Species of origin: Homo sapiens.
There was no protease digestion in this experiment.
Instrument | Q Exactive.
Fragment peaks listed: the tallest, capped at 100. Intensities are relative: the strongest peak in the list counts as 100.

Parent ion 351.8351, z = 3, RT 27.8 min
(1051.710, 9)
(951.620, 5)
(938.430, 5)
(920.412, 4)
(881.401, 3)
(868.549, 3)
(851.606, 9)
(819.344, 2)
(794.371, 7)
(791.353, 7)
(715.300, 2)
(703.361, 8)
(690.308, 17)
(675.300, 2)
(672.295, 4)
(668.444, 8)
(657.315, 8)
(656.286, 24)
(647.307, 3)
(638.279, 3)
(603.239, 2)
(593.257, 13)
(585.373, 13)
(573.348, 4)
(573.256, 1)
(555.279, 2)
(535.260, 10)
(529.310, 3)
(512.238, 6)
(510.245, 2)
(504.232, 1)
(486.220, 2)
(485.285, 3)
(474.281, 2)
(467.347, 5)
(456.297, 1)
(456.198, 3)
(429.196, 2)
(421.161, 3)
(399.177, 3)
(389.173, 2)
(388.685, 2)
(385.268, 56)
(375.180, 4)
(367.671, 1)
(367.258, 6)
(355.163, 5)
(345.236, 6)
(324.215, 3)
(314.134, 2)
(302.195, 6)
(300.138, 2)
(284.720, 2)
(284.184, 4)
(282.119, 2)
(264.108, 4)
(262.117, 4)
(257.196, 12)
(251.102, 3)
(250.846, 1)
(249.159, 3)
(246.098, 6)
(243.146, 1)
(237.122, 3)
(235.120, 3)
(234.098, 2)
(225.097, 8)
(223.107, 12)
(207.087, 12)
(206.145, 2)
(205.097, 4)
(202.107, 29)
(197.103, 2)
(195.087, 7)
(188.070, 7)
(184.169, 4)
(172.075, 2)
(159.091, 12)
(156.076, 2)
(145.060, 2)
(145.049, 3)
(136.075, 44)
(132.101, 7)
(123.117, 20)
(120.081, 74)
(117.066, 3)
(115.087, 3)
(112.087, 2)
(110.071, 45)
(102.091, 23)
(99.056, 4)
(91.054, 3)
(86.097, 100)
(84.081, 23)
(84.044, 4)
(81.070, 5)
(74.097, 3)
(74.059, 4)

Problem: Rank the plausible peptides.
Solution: IYSPHGHGW, high

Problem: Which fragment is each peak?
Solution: immonium L/I 86.10; immonium H 110.07; immonium Y 136.08; immonium W 159.09; y1 205.10; a2 249.16; y2 262.12; y7^2 389.17; y3 399.18; int PHGH 429.20; y4 456.20; int PHGHG 486.22; y5 593.26; y6 690.31

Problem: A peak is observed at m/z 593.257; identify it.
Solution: That peak, m/z 593.257, is y5: the last 5 residues (HGHGW), charge 1+.